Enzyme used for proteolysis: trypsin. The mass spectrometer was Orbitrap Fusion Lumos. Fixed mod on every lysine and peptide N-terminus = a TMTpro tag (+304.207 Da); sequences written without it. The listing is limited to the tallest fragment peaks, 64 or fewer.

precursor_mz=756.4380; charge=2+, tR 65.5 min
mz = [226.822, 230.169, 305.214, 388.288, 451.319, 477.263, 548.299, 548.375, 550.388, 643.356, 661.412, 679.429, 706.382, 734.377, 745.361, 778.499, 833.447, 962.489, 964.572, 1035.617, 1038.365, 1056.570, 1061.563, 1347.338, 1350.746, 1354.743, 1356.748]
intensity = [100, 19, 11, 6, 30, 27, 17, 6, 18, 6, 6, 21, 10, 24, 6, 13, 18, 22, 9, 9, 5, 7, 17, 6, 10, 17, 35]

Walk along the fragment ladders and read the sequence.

Given a precursor m/z of 756.4380 and a charge of 2+, the neutral mass equals 1510.861 Da.

y-ion ladder, read starting at the C-terminus, from H2O plus a proton (19.018):
y1 451.319: +432.301 = K(+304.21)
y2 550.388: +99.069 = V
y3 679.429: +129.041 = E
y4 778.499: +99.070 = V
y5 964.572: +186.073 = W
y6 1035.617: +71.045 = A
Final y -> MH+: 476.25 = tentatively D + G, after taking off the terminal +304.21, order unknown

The b ladder begins at 1.007 (a proton) and is read from the N-terminus:
b2 477.263: +476.256 = tentatively D + G, after taking off the terminal +304.21, order unknown
b3 548.299: +71.036 = A
b4 734.377: +186.078 = W
b5 833.447: +99.070 = V
b6 962.489: +129.042 = E
b7 1061.563: +99.074 = V
What remains between the final b ion and the whole peptide (MH+, less water)? 432.30 = K(+304.21)

The steps fix <gap 476.256>AWVEVK, where a mass stands for residues that they leave open.

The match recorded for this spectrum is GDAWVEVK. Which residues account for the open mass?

- (+304.21)-GD: calculated 476.256, observed 476.256
The whole peptide comes to 1510.864 Da, against 1510.861 measured.

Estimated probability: 99%
Annotated peaks: 305.214 tag ion, 451.319 y1, 477.263 b2, 548.299 b3, 550.388 y2, 679.429 y3, 706.382 a4, 734.377 b4, 778.499 y4, 833.447 b5, 962.489 b6, 964.572 y5, 1035.617 y6, 1061.563 b7